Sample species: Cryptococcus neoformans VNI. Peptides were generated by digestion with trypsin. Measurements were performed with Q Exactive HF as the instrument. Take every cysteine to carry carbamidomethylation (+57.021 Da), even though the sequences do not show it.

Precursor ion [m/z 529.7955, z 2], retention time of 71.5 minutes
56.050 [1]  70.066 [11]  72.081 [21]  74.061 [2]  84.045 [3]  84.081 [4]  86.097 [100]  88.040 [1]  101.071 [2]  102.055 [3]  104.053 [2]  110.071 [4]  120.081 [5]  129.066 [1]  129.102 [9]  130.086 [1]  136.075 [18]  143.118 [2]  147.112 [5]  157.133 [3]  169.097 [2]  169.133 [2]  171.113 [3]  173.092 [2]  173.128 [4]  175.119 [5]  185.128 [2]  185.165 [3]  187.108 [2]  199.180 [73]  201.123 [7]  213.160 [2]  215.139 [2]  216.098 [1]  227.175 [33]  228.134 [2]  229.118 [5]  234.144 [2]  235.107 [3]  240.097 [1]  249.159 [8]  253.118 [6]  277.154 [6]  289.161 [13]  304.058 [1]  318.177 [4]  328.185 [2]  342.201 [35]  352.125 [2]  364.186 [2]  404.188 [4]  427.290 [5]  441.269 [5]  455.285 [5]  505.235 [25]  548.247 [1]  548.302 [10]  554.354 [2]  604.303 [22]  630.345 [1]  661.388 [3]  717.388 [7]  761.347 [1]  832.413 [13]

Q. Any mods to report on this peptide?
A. Nope.

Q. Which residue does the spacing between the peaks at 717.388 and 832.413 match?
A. Gap: 115.025 | Match: aspartate (D) | Residue mass: 115.027

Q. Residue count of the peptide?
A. It has 9 residues.

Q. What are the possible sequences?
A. LLDLVTDNR (confidence 0.99)

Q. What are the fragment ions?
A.
86.097  immonium L/I
199.180  a2
342.201  b3
227.175  b2
505.235  y4
604.303  y5
72.081  immonium V
832.413  y7
289.161  y2
201.123  internal-VT
717.388  y6
455.285  b4
427.290  a4
441.269  internal-LDLV
175.119  y1
229.118  internal-LD
404.188  y3
173.128  internal-VT-CO
185.165  internal-LV-CO
74.061  immonium T
328.185  internal-DLV
213.160  internal-LV
554.354  b5
88.040  immonium D

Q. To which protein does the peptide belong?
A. Glycogen debranching enzyme (CNAG_04879, J9VS96), residues 773 to 781.

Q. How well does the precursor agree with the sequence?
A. Referenced to the computed m/z of 529.7957, the error is -0.3 ppm.

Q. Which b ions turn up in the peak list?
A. b2, b3, b4 and b5.

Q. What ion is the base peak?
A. m/z 86.097 = immonium L/I; the immonium ion of leucine or isoleucine.